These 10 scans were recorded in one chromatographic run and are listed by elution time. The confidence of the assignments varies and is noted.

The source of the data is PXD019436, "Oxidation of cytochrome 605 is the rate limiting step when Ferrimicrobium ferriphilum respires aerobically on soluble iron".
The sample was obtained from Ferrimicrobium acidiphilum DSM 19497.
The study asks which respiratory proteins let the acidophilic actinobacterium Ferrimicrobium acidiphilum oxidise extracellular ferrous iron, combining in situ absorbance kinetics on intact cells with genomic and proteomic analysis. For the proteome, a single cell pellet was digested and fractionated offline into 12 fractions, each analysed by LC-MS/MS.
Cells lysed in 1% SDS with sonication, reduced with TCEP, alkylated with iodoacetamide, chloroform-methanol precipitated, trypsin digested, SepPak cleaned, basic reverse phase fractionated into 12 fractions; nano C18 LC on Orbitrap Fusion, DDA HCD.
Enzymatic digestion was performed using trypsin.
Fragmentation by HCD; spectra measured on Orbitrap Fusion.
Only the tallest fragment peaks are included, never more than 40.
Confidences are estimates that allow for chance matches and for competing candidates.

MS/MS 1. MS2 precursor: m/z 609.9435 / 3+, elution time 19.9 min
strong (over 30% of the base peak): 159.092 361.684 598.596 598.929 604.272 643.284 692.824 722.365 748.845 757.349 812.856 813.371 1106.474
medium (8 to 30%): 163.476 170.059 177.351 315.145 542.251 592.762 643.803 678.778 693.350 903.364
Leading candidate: WQEVTH[Oxidation]GHDPHESPR [0.20]; WQEVTHGH[Oxidation]DPHESPR [0.20]
Positional isomers that this scan does not fully resolve.
Observed mass: 1826.809 Da
Marked peaks (top candidate): W immonium (159.092) | b2+ (315.145) | y6++ (361.684) | y10++ (592.762) | prec-NH3+++ (604.272) | y11++ (643.284) | y12++ (692.824) | y6+ (722.365) | y13++ (757.349) | y14-NH3++ (812.856) | b9+ (1106.474)

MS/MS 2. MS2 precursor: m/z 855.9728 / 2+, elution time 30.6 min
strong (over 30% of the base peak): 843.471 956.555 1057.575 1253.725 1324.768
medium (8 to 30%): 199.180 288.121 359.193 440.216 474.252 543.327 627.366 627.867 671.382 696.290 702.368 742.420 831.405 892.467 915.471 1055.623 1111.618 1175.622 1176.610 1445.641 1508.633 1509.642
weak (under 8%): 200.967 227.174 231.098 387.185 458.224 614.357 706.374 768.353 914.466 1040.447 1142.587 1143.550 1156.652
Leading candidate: TEGVAPTVLTAGAPAVTR [0.99]
Elemental formula: C74H127N21O25
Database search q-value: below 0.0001
Protein match: N-acetylglucosaminyl-diphospho-decaprenol L-rhamnosyltransferase (wbbL1, A0A0D8FXU0)
Observed mass: 1709.931 Da
Marked peaks: b2+ (231.098) | b3+ (288.121) | a4+ (359.193) | b4+ (387.185) | b5-H2O+ (440.216) | b5+ (458.224) | y5+ (543.327) | y6+ (614.357) | y13++ (627.366) | y13++ M+1 (627.867) | y7+ (671.382) | y8+ (742.420) | y9+ (843.471) | y10+ (956.555) | y11+ (1055.623) | y13+ (1253.725) | y14+ (1324.768)

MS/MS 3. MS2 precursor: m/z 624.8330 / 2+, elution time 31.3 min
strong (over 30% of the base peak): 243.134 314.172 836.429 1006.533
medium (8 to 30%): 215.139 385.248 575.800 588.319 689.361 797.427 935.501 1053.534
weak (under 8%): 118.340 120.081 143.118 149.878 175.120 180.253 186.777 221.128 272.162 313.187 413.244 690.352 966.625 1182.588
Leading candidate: LQ[Deamidated]AVFTNDLAR [0.95]
Elemental formula: C55H89N15O18
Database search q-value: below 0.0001
Protein match: aminomethyltransferase (gcvT, A0A0D8FXL8)
Observed mass: 1247.651 Da
Marked peaks: F immonium (120.081) | y1+ (175.120) | a2+ (215.139) | b2+ (243.134) | b3+ (314.172) | a4+ (385.248) | b4+ (413.244) | y5+ (588.319) | y6+ (689.361) | y7+ (836.429) | y8+ (935.501) | y9+ (1006.533)

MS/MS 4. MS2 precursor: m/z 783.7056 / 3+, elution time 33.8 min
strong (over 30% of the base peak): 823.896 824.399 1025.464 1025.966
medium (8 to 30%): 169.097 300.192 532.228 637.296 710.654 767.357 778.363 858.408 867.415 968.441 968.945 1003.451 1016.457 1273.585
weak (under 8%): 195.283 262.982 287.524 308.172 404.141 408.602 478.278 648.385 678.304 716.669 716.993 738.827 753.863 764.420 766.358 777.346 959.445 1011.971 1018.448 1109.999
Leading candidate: LGHGIGLDEHEDPYLSSDNPAL [0.90]
Elemental formula: C102H153N27O37
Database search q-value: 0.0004
Protein match: Putative peptidase (FEAC_01050, A0A0D8FXW7)
Observed mass: 2348.095 Da
Marked peaks: internal PA (169.097) | y3+ (300.192) | b3+ (308.172) | internal SSDN (404.141) | b5+ (478.278) | b12++ (637.296) | b7+ (648.385) | b14++ (767.357) | b15++ (823.896) | b15++ M+1 (824.399) | b16-H2O++ (858.408) | b16++ (867.415) | b18-H2O++ (959.445) | b18++ (968.441) | b18++ M+1 (968.945) | b19-H2O++ (1016.457) | b19++ (1025.464) | b19++ M+1 (1025.966) | y21-NH3++ (1109.999) | b12+ (1273.585)

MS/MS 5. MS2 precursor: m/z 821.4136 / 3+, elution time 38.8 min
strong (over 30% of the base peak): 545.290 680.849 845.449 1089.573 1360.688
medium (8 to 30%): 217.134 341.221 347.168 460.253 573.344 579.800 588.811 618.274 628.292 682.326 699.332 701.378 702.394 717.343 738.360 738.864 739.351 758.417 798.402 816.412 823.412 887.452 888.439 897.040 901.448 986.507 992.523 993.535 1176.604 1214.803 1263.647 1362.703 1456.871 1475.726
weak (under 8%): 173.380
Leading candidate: ASDSSVAVVAVDPSSPFSGGAILGDR picked at isotope +1 [0.99]
Elemental formula: C105H169N29O39
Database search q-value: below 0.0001
Protein match: Putative GTPase (FEAC_06530, A0A0D8FX37)
Observed mass: 2461.219 Da (M+1 peak)
Marked peaks: internal AVVA (341.221) | y3+ (347.168) | y4+ (460.253) | y11++ (545.290) | y5+ (573.344) | y12-H2O++ (579.800) | y12++ (588.811) | b7+ (618.274) | y14++ (680.849) | b8-H2O+ (699.332) | b8+ (717.343) | y15++ (738.360) | y15++ M+1 (738.864) | y8+ (758.417) | b9-H2O+ (798.402) | b9+ (816.412) | y17++ (823.412) | y9+ (845.449) | b10+ (887.452) | b11+ (986.507) | y10+ (992.523) | y11+ (1089.573) | y12+ (1176.604) | y13+ (1263.647) | y14+ (1360.688) | y15+ (1475.726)

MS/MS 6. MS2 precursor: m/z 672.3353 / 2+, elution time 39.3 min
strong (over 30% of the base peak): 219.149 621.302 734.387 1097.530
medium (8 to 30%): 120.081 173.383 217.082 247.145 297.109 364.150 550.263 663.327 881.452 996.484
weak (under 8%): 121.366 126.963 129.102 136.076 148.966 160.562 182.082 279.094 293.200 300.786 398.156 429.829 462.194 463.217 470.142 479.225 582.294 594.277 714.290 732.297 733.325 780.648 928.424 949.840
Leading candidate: FVTDFIAAW[Dioxidation]NK [0.90]
Elemental formula: C64H90N14O18
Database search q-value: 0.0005
Protein match: Catalase-peroxidase (katG, A0A0D8FQQ1)
Observed mass: 1342.656 Da
Marked peaks: F immonium (120.081) | y1-H2O+ (129.102) | internal TD (217.082) | a2+ (219.149) | b2+ (247.145) | internal TDF (364.150) | y3-NH3+ (462.194) | b4+ (463.217) | y3+ (479.225) | y4+ (550.263) | y5+ (621.302) | prec-H2O++ (663.327) | y6+ (734.387) | y7+ (881.452) | y8+ (996.484) | y9+ (1097.530)

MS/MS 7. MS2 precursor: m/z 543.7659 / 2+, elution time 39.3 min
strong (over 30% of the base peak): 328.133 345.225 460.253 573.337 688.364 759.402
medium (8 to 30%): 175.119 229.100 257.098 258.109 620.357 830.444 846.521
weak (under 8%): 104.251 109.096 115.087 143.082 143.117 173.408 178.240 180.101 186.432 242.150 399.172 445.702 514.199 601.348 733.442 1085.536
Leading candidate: C[Pyro-carbamidomethyl]IAADIDGIR [0.75]
Observed mass: 1085.517 Da
Marked peaks: internal AA-CO (115.087) | internal AA (143.082) | y1+ (175.119) | a2+ (229.100) | b2+ (257.098) | internal AAD (258.109) | b3+ (328.133) | y3+ (345.225) | b4+ (399.172) | y4+ (460.253) | b5+ (514.199) | y5+ (573.337) | y6+ (688.364) | y7+ (759.402) | y8+ (830.444)

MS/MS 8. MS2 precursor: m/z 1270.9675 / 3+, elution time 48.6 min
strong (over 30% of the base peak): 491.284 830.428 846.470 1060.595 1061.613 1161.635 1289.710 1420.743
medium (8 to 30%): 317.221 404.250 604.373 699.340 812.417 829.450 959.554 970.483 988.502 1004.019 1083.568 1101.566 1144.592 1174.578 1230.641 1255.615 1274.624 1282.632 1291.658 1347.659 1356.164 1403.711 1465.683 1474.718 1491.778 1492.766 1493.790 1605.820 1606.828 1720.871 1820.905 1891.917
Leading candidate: SLSVN[Deamidated]TNISAIEAYNNLNATNNAMQTTINQLSSGLK [0.50]; SLSVNTN[Deamidated]ISAIEAYNNLNATNNAMQTTINQLSSGLK [0.45]
Positional isomers that this scan does not fully resolve.
Protein match: Flagellin (hag, A0A0D8FYD3)
Observed mass: 3809.881 Da
Marked peaks (top candidate): y3+ (317.221) | y4+ (404.250) | y5+ (491.284) | y6+ (604.373) | b7-H2O+ (699.340) | b8-H2O+ (812.417) | y8-NH3+ (829.450) | b8+ (830.428) | y8+ (846.470) | y9+ (959.554) | b10-H2O+ (970.483) | b10+ (988.502) | y10+ (1060.595) | b11-H2O+ (1083.568) | b11+ (1101.566) | y11+ (1161.635) | b12+ (1230.641) | y23++ (1255.615) | y24-NH3++ (1282.632) | y12+ (1289.710) | y13-NH3+ (1403.711) | y13+ (1420.743) | y14+ (1491.778) | y15+ (1605.820) | y15+ M+1 (1606.828) | y17+ (1820.905) | y18+ (1891.917)

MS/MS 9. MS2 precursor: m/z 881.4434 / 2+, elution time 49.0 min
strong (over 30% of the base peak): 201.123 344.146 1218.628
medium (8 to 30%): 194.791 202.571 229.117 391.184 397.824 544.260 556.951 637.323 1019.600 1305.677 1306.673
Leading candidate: DLDLSPLEEIFVDEK [0.90]
Elemental formula: C79H124N16O29
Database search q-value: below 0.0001
Protein match: Ribonuclease D (rnd, A0A0D8FRB8)
Observed mass: 1760.872 Da
Marked peaks: a2+ (201.123) | b2+ (229.117) | b3+ (344.146) | y3+ (391.184) | b5+ (544.260) | y5+ (637.323) | y10+ (1218.628) | y11+ (1305.677) | y11+ M+1 (1306.673)

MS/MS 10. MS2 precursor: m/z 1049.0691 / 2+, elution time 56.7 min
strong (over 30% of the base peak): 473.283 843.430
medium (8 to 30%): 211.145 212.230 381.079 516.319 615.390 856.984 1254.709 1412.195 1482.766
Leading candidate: VGVIFVPDISQVPEGSPIML [0.60]
Observed mass: 2096.124 Da
Marked peaks: internal PI (211.145) | y4+ (473.283) | b5+ (516.319) | b6+ (615.390) | y8+ (843.430) | b12+ (1254.709) | y14+ (1482.766)